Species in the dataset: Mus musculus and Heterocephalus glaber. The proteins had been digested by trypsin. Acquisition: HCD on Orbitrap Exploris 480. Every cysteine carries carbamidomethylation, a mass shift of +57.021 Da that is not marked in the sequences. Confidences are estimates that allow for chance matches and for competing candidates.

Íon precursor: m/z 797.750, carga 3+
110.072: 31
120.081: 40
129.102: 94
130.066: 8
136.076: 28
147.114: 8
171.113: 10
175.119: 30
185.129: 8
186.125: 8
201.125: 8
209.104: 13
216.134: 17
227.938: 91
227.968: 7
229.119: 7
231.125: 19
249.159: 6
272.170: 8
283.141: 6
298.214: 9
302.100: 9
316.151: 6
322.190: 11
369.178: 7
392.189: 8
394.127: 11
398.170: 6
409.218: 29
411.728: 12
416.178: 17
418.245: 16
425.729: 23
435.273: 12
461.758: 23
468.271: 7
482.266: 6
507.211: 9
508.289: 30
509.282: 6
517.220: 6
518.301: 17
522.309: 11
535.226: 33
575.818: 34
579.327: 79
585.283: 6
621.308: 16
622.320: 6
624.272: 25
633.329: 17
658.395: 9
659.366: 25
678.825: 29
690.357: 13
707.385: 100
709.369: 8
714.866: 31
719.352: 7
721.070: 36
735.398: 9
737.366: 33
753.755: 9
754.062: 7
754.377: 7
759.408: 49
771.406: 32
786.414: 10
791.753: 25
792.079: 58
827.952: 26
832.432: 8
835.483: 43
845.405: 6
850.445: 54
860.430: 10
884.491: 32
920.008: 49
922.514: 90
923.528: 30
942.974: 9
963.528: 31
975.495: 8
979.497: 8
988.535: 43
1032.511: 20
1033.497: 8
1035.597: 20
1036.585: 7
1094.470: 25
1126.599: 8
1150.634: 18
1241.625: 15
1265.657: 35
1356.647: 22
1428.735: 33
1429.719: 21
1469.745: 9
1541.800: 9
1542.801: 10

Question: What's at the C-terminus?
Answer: Arginine, R.

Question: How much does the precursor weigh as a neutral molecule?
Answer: M = (m/z − 1.00728) × 3 = 2390.228 Da.

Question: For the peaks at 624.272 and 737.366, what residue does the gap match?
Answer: The gap is 113.094, which matches leucine or isoleucine (L/I), residue mass 113.084.

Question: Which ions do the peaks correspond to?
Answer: 175.119 -> y1 +R, 409.218 -> y3 +AY, 508.289 -> y4 +V, 579.327 -> y5 +A, 707.385 -> y6 +Q, 835.483 -> y7 +K, 418.245 -> y7(2+), 922.514 -> y8 +S, 461.758 -> y8(2+), 1035.597 -> y9 +L, 518.301 -> y9(2+), 1150.634 -> y10 +D, 575.818 -> y10(2+), 1265.657 -> y11 +D, 633.329 -> y11(2+), 1428.735 -> y12 +Y, 714.866 -> y12(2+), 1541.800 -> y13 +I, 771.406 -> y13(2+), 827.952 -> y14(2+) +I, 884.491 -> y15(2+) +L, 920.008 -> y16(2+) +A, 988.535 -> y17(2+) +H, 721.070 -> y19(3+) +GK, 759.408 -> y20(3+) +N[Deamidated], 416.178 -> b4, 624.272 -> b6 +HA, 737.366 -> b7 +L, 369.178 -> b7(2+), 850.445 -> b8 +I, 425.729 -> b8(2+), 963.528 -> b9 +I, 482.266 -> b9(2+), 1126.599 -> b10 +Y, 1241.625 -> b11 +D, 621.308 -> b11(2+), 1356.647 -> b12 +D, 678.825 -> b12(2+), 1469.745 -> b13 +L, 392.189 -> y3-NH3, 690.357 -> y6-NH3, 398.170 -> b4-H2O, 535.226 -> b5-H2O, 719.352 -> b7-H2O, 832.432 -> b8-H2O, 709.369 -> a7, 791.753 -> p-H2O(3+), 792.079 -> p-NH3(3+), 171.113 -> internal-AV, 185.129 -> internal-AL, 186.125 -> internal-GK, 201.125 -> internal-LS, 209.104 -> internal-HA, 216.134 -> internal-SK, 229.119 -> internal-DL, 298.214 -> internal-ALI, 316.151 -> internal-DLS, 322.190 -> internal-HAL, 394.127 -> internal-YDD, 435.273 -> internal-HALI, 507.211 -> internal-IYDD, 110.072 -> Imm-H, 136.076 -> Imm-Y, 1542.801 -> y13 M+1

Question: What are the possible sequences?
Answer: DN[Deamidated]GKHALIIYDDLSKQAVAYR
Estimated probability: 95%